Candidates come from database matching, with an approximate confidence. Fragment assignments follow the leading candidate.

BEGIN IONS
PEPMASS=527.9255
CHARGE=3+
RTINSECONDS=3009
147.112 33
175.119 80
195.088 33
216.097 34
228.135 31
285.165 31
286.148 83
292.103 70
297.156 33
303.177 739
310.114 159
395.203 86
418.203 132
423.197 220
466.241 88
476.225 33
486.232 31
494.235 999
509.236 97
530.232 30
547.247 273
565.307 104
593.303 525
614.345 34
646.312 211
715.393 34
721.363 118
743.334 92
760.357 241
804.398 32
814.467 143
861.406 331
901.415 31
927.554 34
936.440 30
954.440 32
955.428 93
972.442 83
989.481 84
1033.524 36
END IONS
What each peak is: y1 +R 175.119 | y2 +Q 303.177 | y3 +D 418.203 | y4 +E 547.247 | y5 +V 646.312 | y6 +N 760.357 | y7 +T 861.406 | b2 +HG 195.088 | b3 +D 310.114 | b4 +I 423.197 | b5 +A 494.235 | b6 +V 593.303 | b6²⁺ 297.156 | b7 +Q 721.363 | y2-H2O 285.165 | y2-NH3 286.148 | y6-NH3 743.334 | y8-NH3 972.442 | y8-H2O²⁺ 486.232 | b3-H2O 292.103 | b5-H2O 476.225 | b8-H2O 804.398 | a4 395.203 | a5 466.241 | a6 565.307 | internal-TN 216.097 | internal-VQ 228.135
Best match: HGDIAVQTNVEDQR (0.99)
Modifications: none
Precursor mass error: +0.2 ppm
Matched intensity: 87%
Cleavages seen: 12 of 13
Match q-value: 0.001

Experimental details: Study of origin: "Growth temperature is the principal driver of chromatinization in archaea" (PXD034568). The sample: organism: Methanomassiliicoccus luminyensis; strain: DSM 25720; material: cells; extract: whole cell extract; time: 10 days growth. Proteins were digested with trypsin. Spectra were recorded on Q Exactive using HCD fragmentation.